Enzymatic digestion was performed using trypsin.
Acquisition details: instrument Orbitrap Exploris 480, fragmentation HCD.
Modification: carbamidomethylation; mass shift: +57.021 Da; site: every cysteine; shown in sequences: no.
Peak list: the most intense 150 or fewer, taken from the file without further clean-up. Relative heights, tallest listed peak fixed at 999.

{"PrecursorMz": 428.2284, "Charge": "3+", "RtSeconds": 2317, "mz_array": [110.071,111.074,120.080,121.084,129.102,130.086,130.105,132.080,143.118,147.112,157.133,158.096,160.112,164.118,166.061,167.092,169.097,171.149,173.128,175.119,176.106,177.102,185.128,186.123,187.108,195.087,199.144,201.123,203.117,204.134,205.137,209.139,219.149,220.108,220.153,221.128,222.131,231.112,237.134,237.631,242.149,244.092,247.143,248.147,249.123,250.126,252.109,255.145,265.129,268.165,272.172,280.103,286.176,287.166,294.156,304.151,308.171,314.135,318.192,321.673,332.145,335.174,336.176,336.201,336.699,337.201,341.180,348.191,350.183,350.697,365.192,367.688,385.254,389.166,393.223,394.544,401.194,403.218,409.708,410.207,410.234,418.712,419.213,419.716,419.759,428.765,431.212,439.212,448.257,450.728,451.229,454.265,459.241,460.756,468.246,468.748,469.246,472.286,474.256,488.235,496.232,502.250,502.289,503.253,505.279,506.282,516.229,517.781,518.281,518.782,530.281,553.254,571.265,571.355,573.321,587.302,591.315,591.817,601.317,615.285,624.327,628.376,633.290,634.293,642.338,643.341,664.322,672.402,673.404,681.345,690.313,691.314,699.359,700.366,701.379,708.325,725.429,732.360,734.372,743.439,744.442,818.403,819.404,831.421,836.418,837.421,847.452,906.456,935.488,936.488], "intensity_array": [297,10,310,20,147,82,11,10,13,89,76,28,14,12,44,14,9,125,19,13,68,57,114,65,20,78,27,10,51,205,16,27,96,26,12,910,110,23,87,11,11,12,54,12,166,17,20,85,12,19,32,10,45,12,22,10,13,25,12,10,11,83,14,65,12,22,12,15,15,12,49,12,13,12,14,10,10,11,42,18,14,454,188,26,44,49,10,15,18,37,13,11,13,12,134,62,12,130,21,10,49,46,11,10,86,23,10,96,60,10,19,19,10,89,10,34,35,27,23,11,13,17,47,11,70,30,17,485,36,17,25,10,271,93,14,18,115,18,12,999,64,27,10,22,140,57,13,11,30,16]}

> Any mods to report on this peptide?
No.

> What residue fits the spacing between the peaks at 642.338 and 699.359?
The two peaks differ by 57.021; this matches glycine (G), residue mass 57.021.

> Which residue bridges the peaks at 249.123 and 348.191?
Peak-to-peak difference 99.068; matches valine (V), residue mass 99.068.

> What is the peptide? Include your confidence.
TFVVHGHGLMGK
Conf.: high

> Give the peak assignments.
110.07 (Imm-H); 111.07 (Imm-H isotope); 120.08 (Imm-F); 121.08 (Imm-F isotope); 129.10 (y1-H2O); 130.09 (y1-NH3); 130.11 (y1-H2O isotope); 147.11 (y1); 167.09 (internal HG-CO); 171.15 (internal VV-CO); 186.12 (y2-H2O); 187.11 (y2-NH3); 195.09 (internal HG); 199.14 (internal VV); 204.13 (y2); 205.14 (y2 isotope); 209.14 (internal VH-CO); 219.15 (internal FV-CO); 220.15 (internal FV-CO isotope); 221.13 (a2); 222.13 (a2 isotope); 231.11 (b2-H2O); 237.13 (internal VH); 247.14 (internal FV); 248.15 (internal FV isotope); 249.12 (b2); 250.13 (b2 isotope); 252.11 (internal GHG); 294.16 (internal VHG); 308.17 (internal HGL); 321.67 (y6++); 332.15 (internal HGH); 335.17 (y3); 336.18 (y3 isotope); 336.20 (internal VVH); 348.19 (b3); 350.18 (y7++); 365.19 (internal GHGL); 389.17 (internal HGHG); 393.22 (internal VVHG); 394.54 (y11+++); 418.71 (y8++); 419.21 (y8++ isotope); 419.72 (y8++ 2nd isotope); 431.21 (internal VHGH); 439.21 (internal HGLM); 448.26 (y4); 468.25 (y9++); 468.75 (y9++ isotope); 469.25 (y9++ 2nd isotope); 505.28 (y5); 506.28 (y5 isotope); 517.78 (y10++); 518.28 (y10++ isotope); 518.78 (y10++ 2nd isotope); 591.32 (y11++); 591.82 (y11++ isotope); 642.34 (y6); 643.34 (y6 isotope); 699.36 (y7); 700.37 (y7 isotope); 836.42 (y8); 837.42 (y8 isotope); 935.49 (y9); 936.49 (y9 isotope)